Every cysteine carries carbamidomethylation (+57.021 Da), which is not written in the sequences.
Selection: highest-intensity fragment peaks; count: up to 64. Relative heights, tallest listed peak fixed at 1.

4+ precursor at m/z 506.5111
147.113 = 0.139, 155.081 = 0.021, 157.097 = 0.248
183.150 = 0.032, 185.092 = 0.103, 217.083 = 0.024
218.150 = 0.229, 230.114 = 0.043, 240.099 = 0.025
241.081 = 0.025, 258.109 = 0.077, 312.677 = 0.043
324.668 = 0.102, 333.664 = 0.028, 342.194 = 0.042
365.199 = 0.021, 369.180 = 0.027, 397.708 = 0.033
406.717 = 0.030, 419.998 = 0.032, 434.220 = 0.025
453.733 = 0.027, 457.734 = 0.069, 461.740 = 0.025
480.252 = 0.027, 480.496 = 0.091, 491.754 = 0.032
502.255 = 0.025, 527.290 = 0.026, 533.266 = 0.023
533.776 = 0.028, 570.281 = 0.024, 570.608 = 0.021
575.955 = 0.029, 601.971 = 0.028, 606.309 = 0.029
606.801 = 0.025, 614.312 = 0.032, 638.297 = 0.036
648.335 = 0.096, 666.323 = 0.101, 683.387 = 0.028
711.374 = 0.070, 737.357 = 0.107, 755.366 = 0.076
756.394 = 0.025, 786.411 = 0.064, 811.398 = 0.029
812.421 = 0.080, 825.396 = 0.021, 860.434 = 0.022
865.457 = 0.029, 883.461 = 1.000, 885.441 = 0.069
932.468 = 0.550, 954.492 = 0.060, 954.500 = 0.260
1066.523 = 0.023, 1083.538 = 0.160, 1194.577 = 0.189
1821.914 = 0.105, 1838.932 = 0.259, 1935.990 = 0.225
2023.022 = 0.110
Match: SPLRQETQEAPGPREEAK, confident, 99%
Modified residues: none
Chemical formula: C84H139N27O31
Calculated mass: 2022.0130 Da
Precursor mass error: +1.1 ppm
Matched intensity: 67%
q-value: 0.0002
Protein: Cell growth regulator with EF hand domain protein 1 (CGREF1, Q99674)
Taxon: Homo sapiens
Order not shown by the fragments: R4-E6, P13-E16
Ions assigned: {"y(8)": 883.461, "y(9)": 954.500, "y(16)": 1838.932, "a(2)": 157.097, "y(2)": 218.150, "y(17)": 1935.990, "y(11)-17": 1194.577, "y(10)": 1083.538, "y(1)": 147.113, "parent": 2023.022, "y(16)-17": 1821.914, "b(2)": 185.092, "internal PGPREE": 666.323, "b(7)": 812.421, "internal QE": 258.109, "b(6)": 711.374, "y(7)": 786.411, "internal TQ": 230.114, "b(7)-18(2+)": 397.708, "b(7)(2+)": 406.717, "y(11)(2+)": 606.309, "y(15)(3+)": 575.955, "y(8)-18": 865.457, "a(6)": 683.387, "internal LRQE": 527.290, "parent-17(4+)": 502.255, "b(8)-18(2+)": 461.740, "internal QE-18": 240.099, "y(10)-17": 1066.523, "y(10)-18(2+)": 533.266, "y(6)(2+)": 365.199, "internal PG": 155.081}

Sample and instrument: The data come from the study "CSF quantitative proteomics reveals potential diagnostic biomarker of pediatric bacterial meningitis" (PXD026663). The sample was taken from Homo sapiens. The sample: material: cerebrospinal fluid. Protein cleavage by trypsin. Instrument = Q Exactive. Fragment m/z values are singly charged equivalents where a charge could be assigned, and as recorded otherwise.